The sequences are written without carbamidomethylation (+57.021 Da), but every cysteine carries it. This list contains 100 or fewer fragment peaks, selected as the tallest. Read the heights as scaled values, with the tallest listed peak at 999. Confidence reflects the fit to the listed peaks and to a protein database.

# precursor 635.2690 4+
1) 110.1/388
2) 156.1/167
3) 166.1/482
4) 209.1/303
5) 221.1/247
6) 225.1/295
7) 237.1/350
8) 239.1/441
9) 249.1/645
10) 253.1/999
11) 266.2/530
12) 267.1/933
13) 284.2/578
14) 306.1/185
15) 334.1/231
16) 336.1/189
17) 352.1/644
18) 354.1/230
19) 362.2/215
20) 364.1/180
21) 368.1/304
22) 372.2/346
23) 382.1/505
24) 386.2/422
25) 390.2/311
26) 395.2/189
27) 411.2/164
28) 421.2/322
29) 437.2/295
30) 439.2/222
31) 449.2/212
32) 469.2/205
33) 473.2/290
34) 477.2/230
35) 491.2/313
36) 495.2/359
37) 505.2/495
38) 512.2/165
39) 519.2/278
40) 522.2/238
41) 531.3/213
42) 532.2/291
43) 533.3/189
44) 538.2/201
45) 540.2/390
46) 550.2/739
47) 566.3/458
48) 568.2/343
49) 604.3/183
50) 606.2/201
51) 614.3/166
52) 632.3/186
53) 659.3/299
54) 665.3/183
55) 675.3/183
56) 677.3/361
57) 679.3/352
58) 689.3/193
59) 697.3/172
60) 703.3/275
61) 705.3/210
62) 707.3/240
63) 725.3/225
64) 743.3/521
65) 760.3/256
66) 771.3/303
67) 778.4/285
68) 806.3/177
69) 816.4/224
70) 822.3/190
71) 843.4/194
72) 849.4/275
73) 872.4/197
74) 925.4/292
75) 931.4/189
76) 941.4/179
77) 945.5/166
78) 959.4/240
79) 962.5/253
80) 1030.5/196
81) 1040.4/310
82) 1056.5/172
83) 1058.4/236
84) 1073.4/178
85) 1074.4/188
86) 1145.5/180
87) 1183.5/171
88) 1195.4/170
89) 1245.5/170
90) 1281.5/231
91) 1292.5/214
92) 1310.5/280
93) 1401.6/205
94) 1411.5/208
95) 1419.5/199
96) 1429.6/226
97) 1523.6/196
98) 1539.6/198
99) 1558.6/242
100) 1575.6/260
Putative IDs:
#1 [+27.9949]-HADSEHTHDHDHELALDHEHK: 0.85
Elemental formula: C105H148N36O39; Mass error: -9.3 ppm; Bonds covered: 16 of 20; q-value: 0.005; Protein match: Fetuin B (LOC115591718, A0A671VS13); Protein positions: 462-482; Organism: Sparus aurata; Order taken from the database: H8-D9, H12-E13, H18-E19, H20-K21
Peaks accounted for: [(110.1, "H immonium"), (166.1, "b1"), (209.1, "a2"), (237.1, "b2"), (266.2, "y2-H2O"), (267.1, "y2-NH3"), (284.2, "y2"), (334.1, "b3-H2O"), (352.1, "b3"), (395.2, "y3-H2O"), (411.2, "a4"), (421.2, "b4-H2O"), (439.2, "b4"), (550.2, "y4"), (568.2, "b5"), (665.3, "y5"), (705.3, "b6"), (760.3, "y6-H2O"), (778.4, "y6"), (806.3, "b7"), (849.4, "y7"), (925.4, "b8-H2O"), (945.5, "y8-NH3"), (962.5, "y8"), (1040.4, "b9-H2O"), (1058.4, "b9"), (1195.4, "b10"), (1292.5, "b11-H2O"), (1310.5, "b11"), (1558.6, "b13-H2O")]

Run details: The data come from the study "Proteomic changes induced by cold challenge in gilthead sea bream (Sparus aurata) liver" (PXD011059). Species sampled: Sparus aurata. Conditions of this sample: material: liver (pool of three fish); time: t2 (end of 4-week cold maintenance at 11 °C); medium: experimental feed formulation; setting: recirculating aquaculture system tanks; extract: urea/thiourea/CHAPS protein extract, filter-aided tryptic digest. Peptides were produced with trypsin as the protease. MS used: Q-Tof Ultima. Fragment masses are of low resolution, good to about 0.5 m/z.